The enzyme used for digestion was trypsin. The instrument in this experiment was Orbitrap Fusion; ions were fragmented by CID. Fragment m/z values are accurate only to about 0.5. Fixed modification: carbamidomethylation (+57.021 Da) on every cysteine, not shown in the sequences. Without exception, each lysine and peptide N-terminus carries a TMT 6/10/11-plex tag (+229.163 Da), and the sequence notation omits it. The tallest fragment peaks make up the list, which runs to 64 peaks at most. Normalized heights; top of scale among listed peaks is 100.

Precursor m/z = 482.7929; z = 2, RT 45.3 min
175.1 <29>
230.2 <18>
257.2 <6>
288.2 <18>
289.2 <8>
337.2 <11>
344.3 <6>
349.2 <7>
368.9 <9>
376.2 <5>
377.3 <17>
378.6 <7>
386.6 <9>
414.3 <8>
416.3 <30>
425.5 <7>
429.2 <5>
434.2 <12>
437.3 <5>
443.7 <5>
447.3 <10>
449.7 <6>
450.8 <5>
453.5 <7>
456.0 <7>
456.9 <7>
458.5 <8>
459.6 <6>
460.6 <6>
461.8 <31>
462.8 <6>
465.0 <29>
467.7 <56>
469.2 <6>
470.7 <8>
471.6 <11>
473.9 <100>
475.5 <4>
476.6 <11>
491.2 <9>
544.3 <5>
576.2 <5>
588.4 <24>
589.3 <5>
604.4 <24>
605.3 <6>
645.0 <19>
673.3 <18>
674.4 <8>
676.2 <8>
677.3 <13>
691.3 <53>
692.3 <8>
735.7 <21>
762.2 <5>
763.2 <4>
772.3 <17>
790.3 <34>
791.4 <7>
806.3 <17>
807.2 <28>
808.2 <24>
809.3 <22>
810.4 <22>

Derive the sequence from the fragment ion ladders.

Precursor record: m/z 482.7929 | charge 2+ | neutral mass 963.571 Da.

Reading the b ions from the N-terminus, with a proton (1.007) as the start:
b1 377.3: +376.3 = F with the terminal +229.16
b2 434.2: +56.9 = G
b3 491.2: +57.0 = G
b4 604.4: +113.2 = L/I
b5 691.3: +86.9 = S
b6 790.3: +99.0 = V
From the final b ion to the whole peptide (MH+ minus water): 156.3 = R

The sequence assigned to this spectrum is FGGISVR, and its computed mass is 963.570 Da. The mass differences alone cannot distinguish L from I.

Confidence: 98%
Fragment ions: 175.1 (y1) | 588.4 (y6) | 377.3 (b1) | 434.2 (b2) | 491.2 (b3) | 604.4 (b4) | 691.3 (b5) | 790.3 (b6) | 416.3 (b2-H2O) | 673.3 (b5-H2O) | 772.3 (b6-H2O) | 349.2 (a1) | 473.9 (p-H2O(2+)) | 589.3 (y6 iso1) | 605.3 (b4 iso1) | 674.4 (b5-H2O iso1) | 692.3 (b5 iso1) | 791.4 (b6 iso1)